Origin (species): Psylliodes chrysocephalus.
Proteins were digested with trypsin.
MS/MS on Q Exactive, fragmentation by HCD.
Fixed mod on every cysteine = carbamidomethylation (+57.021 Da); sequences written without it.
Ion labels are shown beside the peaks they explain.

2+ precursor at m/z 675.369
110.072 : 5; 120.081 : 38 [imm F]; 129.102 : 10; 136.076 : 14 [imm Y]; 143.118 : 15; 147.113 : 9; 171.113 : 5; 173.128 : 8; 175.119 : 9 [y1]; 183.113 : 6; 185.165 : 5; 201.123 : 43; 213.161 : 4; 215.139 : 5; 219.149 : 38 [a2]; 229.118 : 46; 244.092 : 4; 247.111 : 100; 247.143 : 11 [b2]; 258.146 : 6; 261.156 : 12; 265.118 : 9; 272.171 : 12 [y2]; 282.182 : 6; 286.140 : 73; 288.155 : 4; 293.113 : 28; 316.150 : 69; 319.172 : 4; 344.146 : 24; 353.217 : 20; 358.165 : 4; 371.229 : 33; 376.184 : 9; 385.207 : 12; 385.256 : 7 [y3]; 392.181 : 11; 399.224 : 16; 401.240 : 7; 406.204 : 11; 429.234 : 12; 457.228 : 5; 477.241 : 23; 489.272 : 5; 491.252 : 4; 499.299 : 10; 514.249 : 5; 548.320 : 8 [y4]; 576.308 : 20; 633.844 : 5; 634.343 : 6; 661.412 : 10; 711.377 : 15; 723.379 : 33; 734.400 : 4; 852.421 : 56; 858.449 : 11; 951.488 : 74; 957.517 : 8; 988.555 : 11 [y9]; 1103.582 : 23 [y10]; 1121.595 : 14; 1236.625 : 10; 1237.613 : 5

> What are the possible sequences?
VFDGGNVLYLPR
Confidence: 90%
Further peaks fit a co-eluting peptide: IDGIVEFVASGSR [z=2] - b2 = 229.118; b3 = 286.140; y3 = 319.172; b4 = 399.224; y4 = 406.204; y5 = 477.241; y6 = 576.308; y7 = 723.379; y8 = 852.421; y9 = 951.488; y11 = 1121.595; y12 = 1236.625